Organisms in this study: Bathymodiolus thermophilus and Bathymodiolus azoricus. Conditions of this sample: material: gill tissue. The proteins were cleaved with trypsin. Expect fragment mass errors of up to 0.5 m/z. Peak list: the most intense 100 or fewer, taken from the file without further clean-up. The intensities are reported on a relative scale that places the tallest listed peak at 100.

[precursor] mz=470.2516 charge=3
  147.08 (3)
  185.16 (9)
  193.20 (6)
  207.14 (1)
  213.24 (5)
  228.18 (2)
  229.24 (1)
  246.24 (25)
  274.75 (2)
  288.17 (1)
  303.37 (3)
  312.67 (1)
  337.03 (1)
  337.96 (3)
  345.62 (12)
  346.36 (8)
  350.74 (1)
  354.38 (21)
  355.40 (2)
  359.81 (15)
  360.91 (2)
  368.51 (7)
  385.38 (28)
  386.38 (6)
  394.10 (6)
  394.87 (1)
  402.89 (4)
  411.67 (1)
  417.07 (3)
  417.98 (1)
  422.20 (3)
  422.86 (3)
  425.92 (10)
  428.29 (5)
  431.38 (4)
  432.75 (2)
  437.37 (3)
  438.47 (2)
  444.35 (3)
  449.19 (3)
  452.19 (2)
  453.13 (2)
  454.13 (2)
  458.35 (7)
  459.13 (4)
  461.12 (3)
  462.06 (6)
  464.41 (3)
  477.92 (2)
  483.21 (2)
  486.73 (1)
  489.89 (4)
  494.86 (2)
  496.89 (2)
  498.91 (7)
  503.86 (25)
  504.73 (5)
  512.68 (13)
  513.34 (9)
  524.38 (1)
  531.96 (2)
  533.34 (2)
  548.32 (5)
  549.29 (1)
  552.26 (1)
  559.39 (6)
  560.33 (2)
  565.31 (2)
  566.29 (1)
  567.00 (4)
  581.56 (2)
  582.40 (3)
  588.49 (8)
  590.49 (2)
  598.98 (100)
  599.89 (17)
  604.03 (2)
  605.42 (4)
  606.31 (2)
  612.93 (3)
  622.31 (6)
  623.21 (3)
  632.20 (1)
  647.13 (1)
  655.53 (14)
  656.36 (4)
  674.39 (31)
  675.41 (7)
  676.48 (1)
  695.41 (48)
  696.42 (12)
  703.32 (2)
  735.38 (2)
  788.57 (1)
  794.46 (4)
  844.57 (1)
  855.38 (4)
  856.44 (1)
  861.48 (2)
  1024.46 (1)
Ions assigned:
mz,ion
147.08,y1
246.24,y2
444.35,y4
559.39,y5
674.39,y6
337.96,y6++
422.86,y8++
612.93,y11++
185.16,b2
437.37,b4
622.31,b6
735.38,b7
425.92,b8++
582.40,b11++
228.18,y2-H2O
385.38,y7-H2O++
548.32,b5-NH3
549.29,b5-NH3 isotope
560.33,y5 isotope
675.41,y6 isotope
First choice: ALHDQGLDDVVVK
Posterior probability: 0.99
Alternative assignments: nothing close
Theoretical neutral mass: 1407.7358 Da
Precursor mass error: -2.0 ppm
Explained intensity: 24%